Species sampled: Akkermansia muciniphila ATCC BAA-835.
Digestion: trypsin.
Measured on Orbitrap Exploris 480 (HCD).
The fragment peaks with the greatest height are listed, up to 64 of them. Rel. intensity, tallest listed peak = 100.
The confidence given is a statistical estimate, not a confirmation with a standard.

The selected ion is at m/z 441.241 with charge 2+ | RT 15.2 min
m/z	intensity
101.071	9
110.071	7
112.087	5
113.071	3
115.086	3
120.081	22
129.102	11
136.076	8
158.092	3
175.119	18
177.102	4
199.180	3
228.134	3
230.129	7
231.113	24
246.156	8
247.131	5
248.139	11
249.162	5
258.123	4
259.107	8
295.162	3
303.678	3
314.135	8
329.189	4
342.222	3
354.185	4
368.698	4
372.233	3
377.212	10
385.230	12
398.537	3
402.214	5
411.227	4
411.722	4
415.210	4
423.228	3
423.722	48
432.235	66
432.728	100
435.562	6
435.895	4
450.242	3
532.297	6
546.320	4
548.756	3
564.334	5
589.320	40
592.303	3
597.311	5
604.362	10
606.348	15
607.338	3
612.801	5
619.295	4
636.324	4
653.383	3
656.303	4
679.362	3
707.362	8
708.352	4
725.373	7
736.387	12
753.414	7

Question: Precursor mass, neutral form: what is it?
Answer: Multiplying (m/z − 1.00728) by 2 gives a neutral mass of 880.467 Da.

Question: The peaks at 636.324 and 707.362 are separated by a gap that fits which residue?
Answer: The spacing comes out at 71.038. That corresponds to alanine (A), residue mass 71.037.

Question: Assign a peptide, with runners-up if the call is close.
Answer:
  QFGFRAR 0.90

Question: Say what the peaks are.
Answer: 432.728 precursor-17^2 | 432.235 precursor-18^2 | 589.320 y5-17 | 120.081 F immonium | 175.119 y1 | 606.348 y5 | 385.230 y3-17 | 736.387 y6-17 | 248.139 a2 | 377.212 y6^2 | 101.071 a1 | 707.362 b6 | 246.156 y2 | 259.107 b2-17 | 753.414 y6 | 532.297 y4-17 | 112.087 R-17 immonium | 258.123 b2-18 | 368.698 y6-17^2 | 636.324 b5 | 619.295 b5-17 | 354.185 b6^2 | 295.162 y5-17^2 | 158.092 y1-17 | 303.678 y5^2

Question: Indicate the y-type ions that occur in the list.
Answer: y1, y2, y5 and y6.

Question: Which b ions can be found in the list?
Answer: b5 and b6.